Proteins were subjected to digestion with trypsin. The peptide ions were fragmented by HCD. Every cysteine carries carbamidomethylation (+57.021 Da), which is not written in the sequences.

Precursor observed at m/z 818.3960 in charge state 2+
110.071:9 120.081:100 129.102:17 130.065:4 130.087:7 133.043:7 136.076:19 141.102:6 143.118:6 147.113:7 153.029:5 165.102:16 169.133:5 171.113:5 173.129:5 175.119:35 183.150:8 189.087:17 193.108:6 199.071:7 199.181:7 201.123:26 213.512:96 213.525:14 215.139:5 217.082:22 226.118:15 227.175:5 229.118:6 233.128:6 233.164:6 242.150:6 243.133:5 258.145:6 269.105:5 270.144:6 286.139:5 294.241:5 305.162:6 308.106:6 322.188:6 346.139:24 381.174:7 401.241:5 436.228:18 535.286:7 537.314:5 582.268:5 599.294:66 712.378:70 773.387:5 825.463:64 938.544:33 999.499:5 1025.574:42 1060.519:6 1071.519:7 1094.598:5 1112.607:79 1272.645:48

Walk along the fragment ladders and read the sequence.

Charge 2+ and m/z 818.3960 put the neutral mass of the precursor at 1634.777 Da.

We read the y series from the C-terminus, starting from water plus a proton (19.018):
y1 175.119: +156.101 = R
y2 322.188: +147.069 = F
y3 436.228: +114.040 = N
y4 599.294: +163.066 = Y
y5 712.378: +113.084 = L/I
y6 825.463: +113.085 = L/I
y7 938.544: +113.081 = L/I
y8 1025.574: +87.030 = S
y9 1112.607: +87.033 = S
y10 1272.645: +160.038 = C(+57.02)
Mass difference, last y ion to MH+: 363.14 = residues not identified by this step

Partial sequence: [gap 363.14]CSSLLLYNFR. Read L as L or I.

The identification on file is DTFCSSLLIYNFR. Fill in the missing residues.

DTF accounts for the 363.14 gap (calc. 363.143).
The peptide's calculated mass is 1634.776 Da.

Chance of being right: 99%
Fragment matches: 175.119 y1, 322.188 y2, 436.228 y3, 599.294 y4, 712.378 y5, 825.463 y6, 938.544 y7, 1025.574 y8, 1112.607 y9, 1272.645 y10, 217.082 b2, 305.162 y2-17, 582.268 y4-17, 1094.598 y9-18, 199.071 b2-18, 346.139 b3-18, 189.087 a2, 173.129 int(SL-28), 199.181 int(LL-28), 201.123 int(SL), 227.175 int(LL), 308.106 int(FC), 401.241 int(SSLL), 120.081 imm. F, 133.043 imm. C(cam), 136.076 imm. Y